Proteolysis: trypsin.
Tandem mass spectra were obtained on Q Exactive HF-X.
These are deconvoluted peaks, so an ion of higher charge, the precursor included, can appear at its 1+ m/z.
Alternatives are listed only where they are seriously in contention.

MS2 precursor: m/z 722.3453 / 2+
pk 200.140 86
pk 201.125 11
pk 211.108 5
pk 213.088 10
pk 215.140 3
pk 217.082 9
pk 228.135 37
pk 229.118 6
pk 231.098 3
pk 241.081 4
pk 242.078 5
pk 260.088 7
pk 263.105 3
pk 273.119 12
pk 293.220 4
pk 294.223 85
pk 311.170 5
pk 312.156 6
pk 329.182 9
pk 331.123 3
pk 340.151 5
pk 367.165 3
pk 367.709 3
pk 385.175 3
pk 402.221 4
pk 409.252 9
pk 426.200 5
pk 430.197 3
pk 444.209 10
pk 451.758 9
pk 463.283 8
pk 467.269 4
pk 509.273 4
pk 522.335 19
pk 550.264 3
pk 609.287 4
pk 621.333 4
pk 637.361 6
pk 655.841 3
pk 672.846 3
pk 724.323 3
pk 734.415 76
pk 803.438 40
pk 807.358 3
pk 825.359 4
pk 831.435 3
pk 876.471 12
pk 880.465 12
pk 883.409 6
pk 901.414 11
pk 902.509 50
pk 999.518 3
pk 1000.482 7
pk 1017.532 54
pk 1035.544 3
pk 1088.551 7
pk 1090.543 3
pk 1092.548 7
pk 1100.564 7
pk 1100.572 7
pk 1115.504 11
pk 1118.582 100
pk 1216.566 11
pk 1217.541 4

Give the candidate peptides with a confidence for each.
NLTDVS(ph)PDLDIR(+6)
Estimated probability: 99%

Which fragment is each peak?
y10-H3PO4 (1118.582), a2 (200.140), y2 (294.223), y6 (734.415), y9-H3PO4 (1017.532), y8-H3PO4 (902.509), y7-H3PO4 (803.438), b2 (228.135), y4 (522.335), int(DL-CO) (201.125), y9 (1115.504), y10 (1216.566), y7 (901.414), b4 (444.209), int(PD) (213.088), y8-H3PO4++ (451.758), y3 (409.252), int(TD) (217.082), b3 (329.182), y8 (1000.482), y7-H2O (883.409), int(DL) (229.118), b3-NH3 (312.156), y5 (637.361), b3-H2O (311.170), b2-NH3 (211.108), b4-H2O (426.200), y7-H3PO4++ (402.221), y9-H3PO4++ (509.273), y6++ (367.709), int(LT) (215.140)

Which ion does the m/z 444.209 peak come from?
m/z 444.209 is labelled b4, which refers to the first 4 residues (NLTD), charge 1+.

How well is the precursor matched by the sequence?
The expected m/z is 722.3448, making the error +0.7 ppm.

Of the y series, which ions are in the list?
y2, y3, y4, y5, y6, y7, y8, y9 and y10.

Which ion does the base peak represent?
You are looking at y10-H3PO4 at m/z 1118.582, which corresponds to the last 10 residues (TDVSPDLDIR), charge 1+ after loss of phosphoric acid.